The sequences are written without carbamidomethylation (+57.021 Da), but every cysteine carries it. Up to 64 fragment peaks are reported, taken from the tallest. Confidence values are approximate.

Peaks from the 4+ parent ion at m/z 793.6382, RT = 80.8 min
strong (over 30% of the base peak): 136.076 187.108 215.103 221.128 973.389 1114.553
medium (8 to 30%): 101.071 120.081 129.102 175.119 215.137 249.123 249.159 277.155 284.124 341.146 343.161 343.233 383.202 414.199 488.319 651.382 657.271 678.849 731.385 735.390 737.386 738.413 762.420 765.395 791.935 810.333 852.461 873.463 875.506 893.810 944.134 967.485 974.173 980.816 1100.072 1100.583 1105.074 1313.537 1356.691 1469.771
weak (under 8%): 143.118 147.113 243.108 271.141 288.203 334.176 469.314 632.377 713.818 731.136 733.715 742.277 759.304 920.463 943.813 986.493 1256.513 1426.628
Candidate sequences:
1. DVQAGSHDYPGEGIYLLKFDNSYSLLRN (highly likely)
Modified residues: none
Chemical formula: C142H211N37O46
Precursor error: -2.3 ppm
Share of listed intensity explained: 56%
Backbone bonds with an ion: 12 of 27
Source protein: Protein TMED8 (TMED8, Q6PL24)
Location: 287-314
Species: Homo sapiens
Measured neutral mass: 3170.524 Da
Order not fixed by the main ion series: D1-V2, G5-D8, P10-E12, K18-N21, S22-N28
Matched peaks: 101.071 is immonium Q | 120.081 is immonium F | 136.076 is immonium Y | 187.108 is a2 | 215.103 is b2 | 249.159 is int IY-CO | 277.155 is int IY | 284.124 is int PGE | 334.176 is int GIY | 341.146 is int PGEG | 343.161 is b3 | 414.199 is b4 | 657.271 is b13++ | 678.849 is y11++ | 713.818 is b14++ | 733.715 is y19+++ | 735.390 is y12++ | 791.935 is y13++ | 810.333 is b8 | 852.461 is y7 | 873.463 is y14++ | 943.813 is y25+++ | 973.389 is b9 | 986.493 is y26+++ | 1100.072 is y19++ | 1100.583 is y19++ iso1 | 1256.513 is b12 | 1313.537 is b13 | 1356.691 is y11 | 1426.628 is b14 | 1469.771 is y12

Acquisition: Origin (species): Homo sapiens. Sample conditions: extract: K-GG peptide immunoprecipitation; dose: 5 mg protein input. Fragmentation method: HCD.